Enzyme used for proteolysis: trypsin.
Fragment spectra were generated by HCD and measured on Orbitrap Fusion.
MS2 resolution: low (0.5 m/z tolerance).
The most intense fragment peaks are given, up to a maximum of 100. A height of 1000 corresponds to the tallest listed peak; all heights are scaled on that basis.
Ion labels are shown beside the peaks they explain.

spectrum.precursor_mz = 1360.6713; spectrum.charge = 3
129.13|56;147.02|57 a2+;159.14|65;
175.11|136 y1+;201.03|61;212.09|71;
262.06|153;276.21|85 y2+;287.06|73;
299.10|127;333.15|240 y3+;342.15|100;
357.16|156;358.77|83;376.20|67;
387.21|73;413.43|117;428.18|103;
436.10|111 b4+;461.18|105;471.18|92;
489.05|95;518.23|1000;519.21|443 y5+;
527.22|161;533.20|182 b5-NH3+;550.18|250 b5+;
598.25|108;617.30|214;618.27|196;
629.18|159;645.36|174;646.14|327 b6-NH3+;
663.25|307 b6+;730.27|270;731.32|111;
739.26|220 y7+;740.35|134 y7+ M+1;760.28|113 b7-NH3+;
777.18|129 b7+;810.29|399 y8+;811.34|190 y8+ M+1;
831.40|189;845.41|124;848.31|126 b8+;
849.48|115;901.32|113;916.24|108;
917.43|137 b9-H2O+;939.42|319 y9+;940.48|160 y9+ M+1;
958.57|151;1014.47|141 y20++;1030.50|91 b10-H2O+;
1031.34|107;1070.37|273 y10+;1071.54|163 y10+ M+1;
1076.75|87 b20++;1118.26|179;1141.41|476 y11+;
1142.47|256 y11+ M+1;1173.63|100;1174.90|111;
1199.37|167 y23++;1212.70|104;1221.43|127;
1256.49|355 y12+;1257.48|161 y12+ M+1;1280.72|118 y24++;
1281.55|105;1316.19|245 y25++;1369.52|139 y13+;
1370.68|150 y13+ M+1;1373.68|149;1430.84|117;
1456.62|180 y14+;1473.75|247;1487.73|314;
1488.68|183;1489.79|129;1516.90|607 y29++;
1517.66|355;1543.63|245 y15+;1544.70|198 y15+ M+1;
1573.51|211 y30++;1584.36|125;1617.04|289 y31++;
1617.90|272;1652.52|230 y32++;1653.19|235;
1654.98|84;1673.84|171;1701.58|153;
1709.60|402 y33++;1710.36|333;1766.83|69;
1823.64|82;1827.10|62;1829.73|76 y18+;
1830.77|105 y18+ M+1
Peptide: SSFNNINASISSINAYK[+42.0470]QAVVSAQSSLDAMEAGYSVGTR 0.85
Molecular formula: C174H279N49O62S; Calculated mass: 4078.9906 Da; Error: +0.4 ppm; Observed mass: 4078.992 Da